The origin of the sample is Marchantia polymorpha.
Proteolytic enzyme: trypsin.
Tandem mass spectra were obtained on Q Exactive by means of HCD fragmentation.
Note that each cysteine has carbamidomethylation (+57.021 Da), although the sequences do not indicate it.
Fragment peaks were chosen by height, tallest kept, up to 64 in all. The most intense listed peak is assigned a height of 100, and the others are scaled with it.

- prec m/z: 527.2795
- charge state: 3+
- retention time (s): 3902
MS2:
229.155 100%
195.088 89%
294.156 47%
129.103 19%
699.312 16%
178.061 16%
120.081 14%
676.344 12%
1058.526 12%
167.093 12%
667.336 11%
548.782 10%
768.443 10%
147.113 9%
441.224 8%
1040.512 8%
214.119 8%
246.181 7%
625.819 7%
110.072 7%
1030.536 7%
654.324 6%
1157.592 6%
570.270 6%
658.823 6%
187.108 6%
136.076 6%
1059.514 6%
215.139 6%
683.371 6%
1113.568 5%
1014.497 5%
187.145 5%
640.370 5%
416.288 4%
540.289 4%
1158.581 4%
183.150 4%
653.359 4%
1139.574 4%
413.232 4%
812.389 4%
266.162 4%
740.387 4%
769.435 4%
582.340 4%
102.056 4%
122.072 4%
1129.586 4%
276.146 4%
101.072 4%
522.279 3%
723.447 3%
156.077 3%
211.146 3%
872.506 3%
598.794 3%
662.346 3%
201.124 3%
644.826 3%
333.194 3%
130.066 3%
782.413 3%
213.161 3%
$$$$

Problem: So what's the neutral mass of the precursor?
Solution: Neutral mass: 1578.817 Da; formula: (m/z − 1.00728) × 3.

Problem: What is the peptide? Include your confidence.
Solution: {"GHVFEEIQRPGTPL": "almost certain, 99%"}

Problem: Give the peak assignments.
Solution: [(229.155, "y2"), (195.088, "b2"), (294.156, "b3"), (699.312, "b6"), (120.081, "imm(F)"), (676.344, "b12++"), (167.093, "a2"), (667.336, "b12-H2O++"), (548.782, "b9++"), (768.443, "y7"), (441.224, "b4"), (625.819, "b11++"), (110.072, "imm(H)"), (570.270, "b5"), (413.232, "a4"), (812.389, "b7"), (266.162, "a3"), (102.056, "imm(E)"), (276.146, "b3-H2O"), (101.072, "imm(Q)"), (211.146, "y2-H2O")]

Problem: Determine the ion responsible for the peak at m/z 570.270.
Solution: m/z 570.270 is labelled b5, which refers to the first 5 residues (GHVFE), charge 1+.

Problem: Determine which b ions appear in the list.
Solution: b2, b3, b4, b5, b6, b7, b9, b11 and b12.

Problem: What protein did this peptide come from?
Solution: Tr-type G domain-containing protein (AXG93_1040s1360, A0A176VGF7), residues 753 to 766.

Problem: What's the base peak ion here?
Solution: The signal at m/z 229.155 corresponds to y2, namely the last 2 residues (PL), charge 1+.